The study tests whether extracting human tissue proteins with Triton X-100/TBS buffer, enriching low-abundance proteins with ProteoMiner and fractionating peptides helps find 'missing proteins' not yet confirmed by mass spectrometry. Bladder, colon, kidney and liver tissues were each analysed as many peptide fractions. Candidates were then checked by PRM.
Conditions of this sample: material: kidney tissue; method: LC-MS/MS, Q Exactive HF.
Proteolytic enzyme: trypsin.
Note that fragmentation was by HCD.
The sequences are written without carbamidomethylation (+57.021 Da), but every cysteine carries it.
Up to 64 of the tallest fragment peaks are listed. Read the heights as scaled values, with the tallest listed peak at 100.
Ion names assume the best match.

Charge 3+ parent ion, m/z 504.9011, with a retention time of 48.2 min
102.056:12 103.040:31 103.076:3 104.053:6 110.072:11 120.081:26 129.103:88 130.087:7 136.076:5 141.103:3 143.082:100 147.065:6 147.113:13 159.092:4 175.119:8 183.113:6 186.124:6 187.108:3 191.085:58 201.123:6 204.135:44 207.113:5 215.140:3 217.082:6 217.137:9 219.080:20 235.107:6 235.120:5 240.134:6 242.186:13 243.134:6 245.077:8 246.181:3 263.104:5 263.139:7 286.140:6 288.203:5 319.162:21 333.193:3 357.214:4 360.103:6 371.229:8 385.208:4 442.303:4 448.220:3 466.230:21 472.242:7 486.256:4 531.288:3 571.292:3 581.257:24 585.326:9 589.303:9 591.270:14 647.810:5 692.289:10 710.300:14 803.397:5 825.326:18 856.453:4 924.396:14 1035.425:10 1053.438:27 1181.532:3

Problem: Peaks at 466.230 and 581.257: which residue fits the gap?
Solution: That is a gap of 115.027, so it matches aspartate (D) (residue mass 115.027).

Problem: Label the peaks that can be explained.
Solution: y1-H2O = 129.103; a2 = 191.085; y2 = 204.135; y9 = 1053.438; imm. F = 120.081; y5 = 581.257; y4 = 466.230; y3 = 319.162; b2 = 219.080; y7 = 825.326; y10++ = 591.270; y6 = 710.300; y8 = 924.396; y1 = 147.113; int. IK = 242.186; imm. E = 102.056; y6-H2O = 692.289; y9-H2O = 1035.425; b5 = 589.303; int. DE = 245.077; int. IKE = 371.229; int. KEVD = 472.242; y1-NH3 = 130.087; int. DED = 360.103; int. DF-CO = 235.107; int. DE-CO = 217.082; imm. M = 104.053; y2-H2O = 186.124; y11++ = 647.810; b7 = 803.397; int. DF = 263.104; int. KEV = 357.214; y4-H2O = 448.220; y10 = 1181.532; b5-H2O = 571.292; y2-NH3 = 187.108

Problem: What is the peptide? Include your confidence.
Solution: {"SMIKEVDEDFDGK": 0.99}

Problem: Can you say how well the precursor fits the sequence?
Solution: Since the calculated m/z is 504.9011, the error works out to +0.1 ppm.

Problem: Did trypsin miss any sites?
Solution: Missed cleavages: 1; C-terminal to K4.